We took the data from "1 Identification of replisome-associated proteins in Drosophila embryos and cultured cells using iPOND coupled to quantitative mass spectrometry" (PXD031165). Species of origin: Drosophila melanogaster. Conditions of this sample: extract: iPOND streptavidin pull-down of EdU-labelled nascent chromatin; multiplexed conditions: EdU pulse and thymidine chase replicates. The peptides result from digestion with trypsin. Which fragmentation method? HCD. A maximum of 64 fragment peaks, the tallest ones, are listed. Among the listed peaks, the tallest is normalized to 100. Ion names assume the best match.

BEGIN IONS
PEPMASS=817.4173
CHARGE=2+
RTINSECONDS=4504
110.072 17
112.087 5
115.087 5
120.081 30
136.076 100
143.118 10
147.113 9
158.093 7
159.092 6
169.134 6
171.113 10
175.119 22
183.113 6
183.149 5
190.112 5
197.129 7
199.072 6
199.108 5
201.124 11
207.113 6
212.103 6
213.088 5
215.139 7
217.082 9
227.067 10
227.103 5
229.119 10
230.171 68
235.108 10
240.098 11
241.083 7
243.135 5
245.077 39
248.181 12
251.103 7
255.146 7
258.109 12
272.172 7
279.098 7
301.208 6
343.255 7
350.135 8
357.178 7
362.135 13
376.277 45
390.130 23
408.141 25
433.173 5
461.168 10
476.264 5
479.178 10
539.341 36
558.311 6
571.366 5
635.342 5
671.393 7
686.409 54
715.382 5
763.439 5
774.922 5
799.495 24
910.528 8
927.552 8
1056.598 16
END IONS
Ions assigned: 376.277: y1 +K[+229.1629]; 539.341: y2 +Y; 686.409: y3 +F; 799.495: y4 +I; 927.552: y5 +Q; 1056.598: y6 +E; 245.077: b2 +ED; 408.141: b3 +Y; 479.178: b4 +A; 910.528: y5-NH3; 227.067: b2-H2O; 390.130: b3-H2O; 461.168: b4-H2O; 217.082: a2; 143.118: internal-AV-CO; 171.113: internal-AV; 201.124: internal-VE-CO; 207.113: internal-YA-CO; 229.119: internal-VE; 235.108: internal-YA; 240.098: internal-EQ-H2O; 251.103: internal-DY-CO; 258.109: internal-EQ; 279.098: internal-DY; 350.135: internal-DYA; 357.178: internal-VEQ; 120.081: immonium F; 136.076: immonium Y; 230.171: cleaved tag
Best hit: EDYAVEQIFYK[+229.1629]
Assignment confidence: 99%
Mods: a TMT 6/10/11-plex tag on K11
Calculated mass: 1632.8238 Da
Cleavages seen: 9 of 10
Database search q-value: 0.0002
Order not shown by the fragments: E1-D2